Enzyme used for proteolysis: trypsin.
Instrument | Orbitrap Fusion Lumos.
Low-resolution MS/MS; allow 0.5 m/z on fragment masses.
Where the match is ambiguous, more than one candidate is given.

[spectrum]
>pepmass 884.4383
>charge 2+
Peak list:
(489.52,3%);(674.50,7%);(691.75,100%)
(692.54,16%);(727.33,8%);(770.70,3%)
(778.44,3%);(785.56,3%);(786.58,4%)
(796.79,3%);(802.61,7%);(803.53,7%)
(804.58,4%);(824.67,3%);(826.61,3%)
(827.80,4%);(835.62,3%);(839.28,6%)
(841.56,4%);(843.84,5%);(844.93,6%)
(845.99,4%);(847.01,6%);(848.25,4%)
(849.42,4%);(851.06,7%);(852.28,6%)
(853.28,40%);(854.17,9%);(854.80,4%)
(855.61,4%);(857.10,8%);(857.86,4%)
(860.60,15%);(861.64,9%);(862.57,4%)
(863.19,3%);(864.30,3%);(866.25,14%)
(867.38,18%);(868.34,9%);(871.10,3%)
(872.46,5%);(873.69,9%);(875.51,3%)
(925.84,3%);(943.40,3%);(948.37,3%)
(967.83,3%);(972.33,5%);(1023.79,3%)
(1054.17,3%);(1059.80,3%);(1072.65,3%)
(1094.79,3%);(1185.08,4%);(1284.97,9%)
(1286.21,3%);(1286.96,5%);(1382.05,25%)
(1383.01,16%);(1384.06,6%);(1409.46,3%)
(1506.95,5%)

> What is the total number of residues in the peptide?
18 residues long.

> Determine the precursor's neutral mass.
The expression (m/z − 1.00728) × 2 evaluates to 1766.862 Da.

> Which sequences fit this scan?
GGSNAPPQSAVQGQQVDK, high, 99%

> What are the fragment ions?
489.52: y4, 674.50: y6, 691.75: y13++, 727.33: y14++, 778.44: b9-H2O, 785.56: y7-NH3, 802.61: y7, 867.38: b10, 868.34: b10 13C, 1059.80: y10, 1094.79: b12, 1284.97: y12, 1382.05: y13, 1383.01: y13 13C, 1506.95: b16

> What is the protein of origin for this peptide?
UBA domain-containing protein (SELMODRAFT_147697, D8RJR1), residues 354 to 371 (not unique: other genes encoding it, 1).

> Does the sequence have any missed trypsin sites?
No.

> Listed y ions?
y4, y6, y7, y10, y12, y13 and y14.

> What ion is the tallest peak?
m/z 691.75 corresponds to y13++, i.e. the last 13 residues (PPQSAVQGQQVDK), charge 2+.